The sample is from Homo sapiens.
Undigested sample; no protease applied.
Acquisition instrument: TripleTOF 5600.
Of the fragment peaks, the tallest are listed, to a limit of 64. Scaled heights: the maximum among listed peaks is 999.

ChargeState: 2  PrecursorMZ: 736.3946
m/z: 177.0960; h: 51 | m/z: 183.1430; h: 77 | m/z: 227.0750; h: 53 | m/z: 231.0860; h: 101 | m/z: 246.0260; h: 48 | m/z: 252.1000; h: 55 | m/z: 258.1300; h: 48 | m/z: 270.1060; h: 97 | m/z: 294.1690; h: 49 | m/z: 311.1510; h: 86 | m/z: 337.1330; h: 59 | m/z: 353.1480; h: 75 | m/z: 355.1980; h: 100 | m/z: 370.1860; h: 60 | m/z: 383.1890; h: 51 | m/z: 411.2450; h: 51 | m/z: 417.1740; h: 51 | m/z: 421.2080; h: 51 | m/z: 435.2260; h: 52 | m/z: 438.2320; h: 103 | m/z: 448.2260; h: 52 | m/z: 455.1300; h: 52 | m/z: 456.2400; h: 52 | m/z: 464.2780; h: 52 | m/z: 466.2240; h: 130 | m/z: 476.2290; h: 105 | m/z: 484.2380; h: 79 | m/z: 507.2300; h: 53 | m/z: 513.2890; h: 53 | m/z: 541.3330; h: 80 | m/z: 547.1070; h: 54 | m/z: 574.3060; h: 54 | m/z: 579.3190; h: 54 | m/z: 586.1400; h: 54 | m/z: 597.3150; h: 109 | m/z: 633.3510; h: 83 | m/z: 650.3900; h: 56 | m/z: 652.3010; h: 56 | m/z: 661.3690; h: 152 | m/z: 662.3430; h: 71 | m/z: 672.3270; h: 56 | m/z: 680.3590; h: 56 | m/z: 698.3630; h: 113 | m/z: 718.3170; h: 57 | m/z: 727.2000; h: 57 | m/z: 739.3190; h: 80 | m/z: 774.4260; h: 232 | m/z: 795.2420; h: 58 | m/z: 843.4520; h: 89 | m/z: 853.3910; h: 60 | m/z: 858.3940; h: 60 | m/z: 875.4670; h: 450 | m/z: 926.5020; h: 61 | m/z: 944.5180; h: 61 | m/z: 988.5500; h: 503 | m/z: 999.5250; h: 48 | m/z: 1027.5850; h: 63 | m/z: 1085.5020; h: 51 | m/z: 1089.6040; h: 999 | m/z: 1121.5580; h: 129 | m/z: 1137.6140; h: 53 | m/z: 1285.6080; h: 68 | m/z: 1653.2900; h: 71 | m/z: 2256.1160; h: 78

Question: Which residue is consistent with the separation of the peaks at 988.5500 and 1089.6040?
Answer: Measured gap 101.0540 versus residue mass 101.0477: a match to threonine (T).

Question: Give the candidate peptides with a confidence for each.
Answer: DGPITITIVNRDGT
Confidence in the match: almost certain, 99%

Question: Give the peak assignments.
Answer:
448.2260 y4+
774.4260 y7+
875.4670 y8+
438.2320 y8++
988.5500 y9+
1089.6040 y10+
650.3900 y12++
270.1060 b3+
383.1890 b4+
484.2380 b5+
597.3150 b6+
698.3630 b7+
252.1000 b3-H2O+
466.2240 b5-H2O+
579.3190 b6-H2O+
680.3590 b7-H2O+
355.1980 a4+
456.2400 a5+

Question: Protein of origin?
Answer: CD44 antigen (CD44, P16070), residues 140 to 153.

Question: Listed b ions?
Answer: b3, b4, b5, b6 and b7.